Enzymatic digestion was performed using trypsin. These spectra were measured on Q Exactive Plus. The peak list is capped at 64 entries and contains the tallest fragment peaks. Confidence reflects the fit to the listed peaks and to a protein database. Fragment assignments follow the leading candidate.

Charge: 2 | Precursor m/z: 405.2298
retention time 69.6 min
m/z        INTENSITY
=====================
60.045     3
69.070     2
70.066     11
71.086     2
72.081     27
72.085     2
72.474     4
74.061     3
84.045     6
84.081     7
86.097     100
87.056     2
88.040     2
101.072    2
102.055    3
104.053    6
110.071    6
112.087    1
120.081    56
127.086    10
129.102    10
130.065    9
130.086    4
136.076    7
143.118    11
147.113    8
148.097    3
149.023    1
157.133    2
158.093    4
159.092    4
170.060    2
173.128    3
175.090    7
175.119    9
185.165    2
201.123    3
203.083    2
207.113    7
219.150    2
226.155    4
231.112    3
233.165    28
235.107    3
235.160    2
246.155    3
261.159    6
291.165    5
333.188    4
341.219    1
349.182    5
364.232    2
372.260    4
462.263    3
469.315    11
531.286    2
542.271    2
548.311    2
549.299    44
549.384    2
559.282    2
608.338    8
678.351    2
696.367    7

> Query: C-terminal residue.
R, arginine.

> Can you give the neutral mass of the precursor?
808.445 Da, calculated as (m/z − 1.00728) × 2.

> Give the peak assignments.
60.045,immonium S
86.097,immonium L/I
112.087,immonium R-NH3
120.081,immonium F
158.093,y1-NH3
173.128,int SI-CO
175.119,y1
201.123,int SI
207.113,int FS-CO
233.165,a2
235.107,int FS
261.159,b2
349.182,y3
462.263,y4
531.286,y5-H2O
548.311,b5
549.299,y5
678.351,y6-H2O
696.367,y6

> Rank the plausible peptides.
LFSISSR
Estimated confidence: 0.99

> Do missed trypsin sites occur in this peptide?
The peptide contains none.

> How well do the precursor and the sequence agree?
The theoretical value, m/z 405.2294, yields a relative error of +0.9 ppm.